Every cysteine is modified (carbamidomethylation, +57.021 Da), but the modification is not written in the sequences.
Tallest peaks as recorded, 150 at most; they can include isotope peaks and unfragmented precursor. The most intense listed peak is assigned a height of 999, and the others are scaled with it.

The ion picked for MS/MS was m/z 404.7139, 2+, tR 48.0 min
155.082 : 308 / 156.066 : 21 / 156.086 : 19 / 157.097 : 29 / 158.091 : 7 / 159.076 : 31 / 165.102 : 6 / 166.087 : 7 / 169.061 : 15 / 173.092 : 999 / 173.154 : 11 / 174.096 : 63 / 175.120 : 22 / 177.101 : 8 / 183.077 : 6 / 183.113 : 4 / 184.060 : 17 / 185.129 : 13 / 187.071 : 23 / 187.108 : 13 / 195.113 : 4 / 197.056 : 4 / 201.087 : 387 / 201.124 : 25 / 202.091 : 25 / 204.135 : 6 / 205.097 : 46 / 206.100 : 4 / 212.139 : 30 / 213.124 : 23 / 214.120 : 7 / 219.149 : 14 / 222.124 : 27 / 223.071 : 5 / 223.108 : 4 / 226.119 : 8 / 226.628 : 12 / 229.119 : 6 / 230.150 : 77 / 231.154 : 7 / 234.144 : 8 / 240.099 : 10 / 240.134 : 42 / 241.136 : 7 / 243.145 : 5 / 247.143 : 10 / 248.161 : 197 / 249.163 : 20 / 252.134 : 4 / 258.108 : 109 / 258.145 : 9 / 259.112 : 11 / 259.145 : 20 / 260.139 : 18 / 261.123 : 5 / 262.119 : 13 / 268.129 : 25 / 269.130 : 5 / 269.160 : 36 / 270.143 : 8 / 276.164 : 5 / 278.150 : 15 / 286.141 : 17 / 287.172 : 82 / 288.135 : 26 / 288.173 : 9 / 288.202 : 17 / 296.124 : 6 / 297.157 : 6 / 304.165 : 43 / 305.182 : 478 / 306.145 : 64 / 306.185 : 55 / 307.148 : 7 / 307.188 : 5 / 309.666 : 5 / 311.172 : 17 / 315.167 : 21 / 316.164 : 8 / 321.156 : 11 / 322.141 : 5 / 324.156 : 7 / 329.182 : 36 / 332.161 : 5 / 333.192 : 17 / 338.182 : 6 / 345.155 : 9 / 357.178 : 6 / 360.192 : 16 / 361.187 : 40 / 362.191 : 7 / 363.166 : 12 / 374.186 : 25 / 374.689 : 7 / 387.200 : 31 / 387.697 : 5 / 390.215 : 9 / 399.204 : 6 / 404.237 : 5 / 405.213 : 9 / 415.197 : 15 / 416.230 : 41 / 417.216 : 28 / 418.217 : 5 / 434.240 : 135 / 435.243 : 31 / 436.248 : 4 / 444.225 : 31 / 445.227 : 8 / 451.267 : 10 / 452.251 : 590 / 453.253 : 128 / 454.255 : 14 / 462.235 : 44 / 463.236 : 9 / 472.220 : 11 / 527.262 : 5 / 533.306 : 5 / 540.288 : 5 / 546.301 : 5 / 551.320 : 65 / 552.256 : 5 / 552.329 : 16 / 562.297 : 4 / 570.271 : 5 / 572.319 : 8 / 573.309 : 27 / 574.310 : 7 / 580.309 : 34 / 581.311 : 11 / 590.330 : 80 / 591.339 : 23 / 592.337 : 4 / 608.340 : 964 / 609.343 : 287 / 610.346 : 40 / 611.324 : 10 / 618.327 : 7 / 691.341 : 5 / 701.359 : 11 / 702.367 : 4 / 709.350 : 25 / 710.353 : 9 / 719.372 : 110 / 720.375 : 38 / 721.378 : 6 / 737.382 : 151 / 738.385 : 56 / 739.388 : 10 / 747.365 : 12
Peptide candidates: {"AEGVFGTK": "99%"}
Modified residues: none | Elemental formula: C36H57N9O12 | Share of listed intensity explained: 80% | From protein: fructose-bisphosphate aldolase (fda, Q5LS70) | Location: 131-138 | Neutral mass: 807.413 Da
Annotation:
int GV	157.097
int GT	159.076
int EG-H2O	169.061
a2	173.092
a2 13C	174.096
int FG-CO	177.101
b2-H2O	183.077
int EG	187.071
b2	201.087
b2 13C	202.091
int FG	205.097
int FG 13C	206.100
int VF-CO	219.149
y4^2	226.628
y2-H2O	230.150
y2-H2O 13C	231.154
b3-H2O	240.099
int VF	247.143
y2	248.161
y2 13C	249.163
b3	258.108
b3 13C	259.112
int EGV-H2O	268.129
int EGV-H2O 13C	269.130
y5^2	276.164
int EGV	286.141
y3-H2O	287.172
int FGT-H2O	288.135
y3-H2O 13C	288.173
int GVF	304.165
y3	305.182
int FGT	306.145
y3 13C	306.185
int FGT 13C	307.148
y3 13C2	307.188
a4	329.182
b4	357.178
y7-H2O^2	360.192
int GVFG	361.187
int GVFG 13C	362.191
int VFGT	405.213
y4-H2O	434.240
y4-H2O 13C	435.243
y4-H2O 13C2	436.248
y4	452.251
y4 13C	453.253
y4 13C2	454.255
y5-H2O	533.306
y5	551.320
y6-H2O	590.330
y6-H2O 13C	591.339
y6-H2O 13C2	592.337
y6	608.340
y6 13C	609.343
y6 13C2	610.346
y7-H2O	719.372
y7-H2O 13C	720.375
y7-H2O 13C2	721.378
y7	737.382
y7 13C	738.385
y7 13C2	739.388

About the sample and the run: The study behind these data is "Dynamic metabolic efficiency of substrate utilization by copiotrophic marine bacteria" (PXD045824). The study's record names Alteromonas macleodii and Ruegeria pomeroyi DSS-3. The peptides result from digestion with trypsin. The mass spectrometer was Orbitrap Fusion.